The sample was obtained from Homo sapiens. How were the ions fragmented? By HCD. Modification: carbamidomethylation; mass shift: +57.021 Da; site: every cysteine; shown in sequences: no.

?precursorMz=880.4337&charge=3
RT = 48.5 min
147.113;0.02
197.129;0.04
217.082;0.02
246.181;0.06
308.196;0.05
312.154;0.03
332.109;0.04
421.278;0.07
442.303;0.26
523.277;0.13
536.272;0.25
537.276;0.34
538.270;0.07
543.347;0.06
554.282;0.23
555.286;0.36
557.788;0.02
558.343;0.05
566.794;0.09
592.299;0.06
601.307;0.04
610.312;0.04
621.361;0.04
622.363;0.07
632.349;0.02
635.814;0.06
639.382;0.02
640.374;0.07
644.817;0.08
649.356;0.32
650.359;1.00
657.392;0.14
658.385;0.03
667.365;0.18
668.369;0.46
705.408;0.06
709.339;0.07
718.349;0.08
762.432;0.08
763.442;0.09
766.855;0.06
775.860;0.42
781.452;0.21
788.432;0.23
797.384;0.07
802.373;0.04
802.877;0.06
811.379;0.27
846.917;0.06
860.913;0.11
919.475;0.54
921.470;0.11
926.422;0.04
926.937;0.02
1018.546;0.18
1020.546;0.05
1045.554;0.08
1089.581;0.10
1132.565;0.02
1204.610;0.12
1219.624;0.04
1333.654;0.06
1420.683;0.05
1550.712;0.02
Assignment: PPIIHFGPGESSSEDAVMMNTPVVK (0.99)
Elemental formula: C116H183N29O37S2
Theoretical neutral mass: 2638.2771 Da
Error: +0.8 ppm
Explained intensity: 49%
Protein match: Baculoviral IAP repeat-containing protein 2 (BIRC2, Q13490)
Protein positions: 373-397
Stretches of unproven order: P1-I3, P8-E10, P22-V23
Assigned peaks:
147.113;0.02 [y1]
197.129;0.04 [internal PV]
217.082;0.02 [internal ES]
246.181;0.06 [y2]
308.196;0.05 [b3]
312.154;0.03 [unknown]
332.109;0.04 [internal SED]
421.278;0.07 [b4]
442.303;0.26 [y4]
523.277;0.13 [b10^2]
536.272;0.25 [unknown]
537.276;0.34 [unknown]
538.270;0.07 [unknown]
543.347;0.06 [y5]
554.282;0.23 [unknown]
555.286;0.36 [unknown]
557.788;0.02 [b11-H2O^2]
558.343;0.05 [b5]
566.794;0.09 [b11^2]
592.299;0.06 [unknown]
601.307;0.04 [b12-H2O^2]
610.312;0.04 [b12^2]
621.361;0.04 [unknown]
622.363;0.07 [unknown]
632.349;0.02 [unknown]
635.814;0.06 [unknown]
639.382;0.02 [y6-H2O]
640.374;0.07 [y6-NH3]
644.817;0.08 [b13-H2O^2]
649.356;0.32 [unknown]
650.359;1.00 [unknown]
657.392;0.14 [y6]
658.385;0.03 [unknown]
667.365;0.18 [unknown]
668.369;0.46 [unknown]
705.408;0.06 [b6]
709.339;0.07 [b14-H2O^2]
718.349;0.08 [b14^2]
762.432;0.08 [b7]
763.442;0.09 [unknown]
766.855;0.06 [b15-H2O^2]
775.860;0.42 [b15^2]
781.452;0.21 [unknown]
788.432;0.23 [y7]
797.384;0.07 [unknown]
802.373;0.04 [b16-H2O^2]
802.877;0.06 [b16-H2O^2 isotope]
811.379;0.27 [b16^2]
846.917;0.06 [unknown]
860.913;0.11 [b17^2]
919.475;0.54 [y8]
921.470;0.11 [unknown]
926.422;0.04 [b18^2]
926.937;0.02 [unknown]
1018.546;0.18 [y9]
1020.546;0.05 [unknown]
1045.554;0.08 [b10]
1089.581;0.10 [y10]
1132.565;0.02 [b11]
1204.610;0.12 [y11]
1219.624;0.04 [b12]
1333.654;0.06 [y12]
1420.683;0.05 [y13]
1550.712;0.02 [b15]